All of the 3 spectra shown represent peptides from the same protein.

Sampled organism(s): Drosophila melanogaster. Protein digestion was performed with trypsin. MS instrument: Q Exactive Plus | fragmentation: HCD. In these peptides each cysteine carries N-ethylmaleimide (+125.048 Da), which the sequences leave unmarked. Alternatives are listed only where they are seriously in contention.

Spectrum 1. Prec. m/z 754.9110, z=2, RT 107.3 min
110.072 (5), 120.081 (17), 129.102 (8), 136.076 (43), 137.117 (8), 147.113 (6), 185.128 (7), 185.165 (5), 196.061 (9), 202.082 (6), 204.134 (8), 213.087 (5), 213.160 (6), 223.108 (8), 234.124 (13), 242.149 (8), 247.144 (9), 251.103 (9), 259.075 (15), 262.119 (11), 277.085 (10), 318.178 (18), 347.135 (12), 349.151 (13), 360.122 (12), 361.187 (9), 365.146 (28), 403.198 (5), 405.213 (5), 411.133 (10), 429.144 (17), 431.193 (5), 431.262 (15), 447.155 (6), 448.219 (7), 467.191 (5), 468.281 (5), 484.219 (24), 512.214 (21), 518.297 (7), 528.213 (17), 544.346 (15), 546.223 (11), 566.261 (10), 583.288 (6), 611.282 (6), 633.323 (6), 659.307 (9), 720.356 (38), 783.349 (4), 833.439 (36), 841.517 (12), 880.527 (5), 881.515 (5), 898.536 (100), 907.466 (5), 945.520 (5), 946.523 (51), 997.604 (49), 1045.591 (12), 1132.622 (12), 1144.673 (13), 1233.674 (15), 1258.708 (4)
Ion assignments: [(147.113, "y1"), (204.134, "y2"), (318.178, "y3"), (431.262, "y4"), (544.346, "y5"), (841.517, "y8"), (898.536, "y9"), (997.604, "y10"), (1144.673, "y11"), (1258.708, "y12"), (251.103, "b2"), (365.146, "b3"), (512.214, "b4"), (611.282, "b5"), (129.102, "y1-H2O"), (880.527, "y9-H2O"), (881.515, "y9-NH3"), (347.135, "b3-H2O"), (223.108, "a2"), (484.219, "a4"), (583.288, "a5"), (202.082, "int SN"), (234.124, "int NF-CO"), (247.144, "int FV"), (262.119, "int NF"), (349.151, "int SNF"), (361.187, "int NFV"), (448.219, "int SNFV"), (120.081, "immonium F"), (136.076, "immonium Y")]
Best candidate: YSNFVGSPILLNGK
How sure: 99%

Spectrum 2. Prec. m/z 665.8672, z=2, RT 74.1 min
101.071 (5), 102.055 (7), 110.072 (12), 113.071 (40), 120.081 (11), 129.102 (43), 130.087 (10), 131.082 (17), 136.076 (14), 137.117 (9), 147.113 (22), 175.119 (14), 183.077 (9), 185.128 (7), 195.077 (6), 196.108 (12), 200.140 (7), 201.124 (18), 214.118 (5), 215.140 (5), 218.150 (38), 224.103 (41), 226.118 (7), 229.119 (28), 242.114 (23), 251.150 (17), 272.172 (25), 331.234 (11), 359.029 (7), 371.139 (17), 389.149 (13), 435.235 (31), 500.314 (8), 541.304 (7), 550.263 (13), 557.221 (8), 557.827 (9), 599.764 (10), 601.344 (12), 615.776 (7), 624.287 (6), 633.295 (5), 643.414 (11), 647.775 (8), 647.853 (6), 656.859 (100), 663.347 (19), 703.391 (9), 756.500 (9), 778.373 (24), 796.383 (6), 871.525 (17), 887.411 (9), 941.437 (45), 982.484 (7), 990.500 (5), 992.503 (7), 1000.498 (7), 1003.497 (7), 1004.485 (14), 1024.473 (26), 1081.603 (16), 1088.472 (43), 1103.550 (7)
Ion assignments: [(147.113, "y1"), (218.150, "y2"), (331.234, "y3"), (643.414, "y6"), (756.500, "y7"), (871.525, "y8"), (500.314, "y9^2"), (557.827, "y10^2"), (601.344, "y11^2"), (887.411, "b8"), (1000.498, "b9"), (129.102, "y1-H2O"), (130.087, "y1-NH3"), (200.140, "y2-H2O"), (201.124, "y2-NH3"), (557.221, "b5-H2O"), (982.484, "b9-H2O"), (102.055, "a1"), (656.859, "p-H2O^2"), (101.071, "immonium Q")]
Best candidate: ESDKDLAQLIAK
How sure: 99%

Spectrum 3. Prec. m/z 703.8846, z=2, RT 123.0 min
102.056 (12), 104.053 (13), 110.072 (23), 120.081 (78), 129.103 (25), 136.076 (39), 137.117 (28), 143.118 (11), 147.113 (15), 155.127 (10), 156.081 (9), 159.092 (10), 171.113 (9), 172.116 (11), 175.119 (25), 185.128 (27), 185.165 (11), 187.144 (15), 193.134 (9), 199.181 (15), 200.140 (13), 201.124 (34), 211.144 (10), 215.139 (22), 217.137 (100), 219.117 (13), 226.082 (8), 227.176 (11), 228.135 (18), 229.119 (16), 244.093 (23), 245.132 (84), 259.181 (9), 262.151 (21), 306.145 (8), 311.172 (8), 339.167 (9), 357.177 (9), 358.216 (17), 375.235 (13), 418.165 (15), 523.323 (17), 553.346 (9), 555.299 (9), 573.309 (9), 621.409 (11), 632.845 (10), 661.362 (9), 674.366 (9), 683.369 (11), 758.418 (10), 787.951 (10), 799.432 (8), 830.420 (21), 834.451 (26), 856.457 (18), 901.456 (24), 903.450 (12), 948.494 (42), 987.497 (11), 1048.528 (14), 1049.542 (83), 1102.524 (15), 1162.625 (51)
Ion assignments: [(175.119, "y1"), (262.151, "y2"), (375.235, "y3"), (834.451, "y7"), (948.494, "y8"), (1049.542, "y9"), (1162.625, "y10"), (245.132, "b2"), (358.216, "b3"), (573.309, "b5"), (555.299, "b5-H2O"), (217.137, "a2"), (104.053, "immonium M")]
Best candidate: MLLTNMNTLLSR
How sure: 90%

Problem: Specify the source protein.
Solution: Heat shock protein 75 kDa, mitochondrial (Trap1, A1Z6L9).

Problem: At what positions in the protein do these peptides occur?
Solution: YSNFVGSPILLNGK (265-278), ESDKDLAQLIAK (646-657), MLLTNMNTLLSR (675-686).

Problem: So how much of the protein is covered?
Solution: 38 of 691 residues (5%).